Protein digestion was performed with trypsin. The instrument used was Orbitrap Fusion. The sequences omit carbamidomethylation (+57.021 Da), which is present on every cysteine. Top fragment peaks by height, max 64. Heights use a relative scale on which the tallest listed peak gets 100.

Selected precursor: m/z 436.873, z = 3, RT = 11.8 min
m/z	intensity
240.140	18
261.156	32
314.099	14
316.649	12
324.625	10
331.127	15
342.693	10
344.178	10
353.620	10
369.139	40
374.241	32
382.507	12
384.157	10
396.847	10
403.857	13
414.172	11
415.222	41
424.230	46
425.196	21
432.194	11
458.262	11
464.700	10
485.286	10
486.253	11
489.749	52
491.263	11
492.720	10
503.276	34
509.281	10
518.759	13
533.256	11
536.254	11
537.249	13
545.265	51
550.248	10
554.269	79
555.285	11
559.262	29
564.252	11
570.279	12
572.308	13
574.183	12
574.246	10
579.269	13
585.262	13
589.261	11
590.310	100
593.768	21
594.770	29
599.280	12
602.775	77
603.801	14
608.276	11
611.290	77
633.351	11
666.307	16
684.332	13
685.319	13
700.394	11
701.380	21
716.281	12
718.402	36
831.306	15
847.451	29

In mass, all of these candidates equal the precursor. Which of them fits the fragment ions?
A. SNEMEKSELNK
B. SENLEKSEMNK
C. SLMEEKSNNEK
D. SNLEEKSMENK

A, which is SNEMEKSELNK.

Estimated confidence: 99%
Matched peaks:
mz,ion
261.156,y2
314.099,b3-NH3
331.127,b3
374.241,y3
415.222,y7-H2O 2+
424.230,y7 2+
458.262,internal KSEL
486.253,y4-NH3
489.749,y8 2+
503.276,y4
545.265,y9-H2O 2+
554.269,y9 2+
572.308,y5-H2O
574.183,b5-NH3
590.310,y5
602.775,y10-NH3 2+
611.290,y10 2+
700.394,y6-H2O
701.380,y6-NH3
718.402,y6
847.451,y7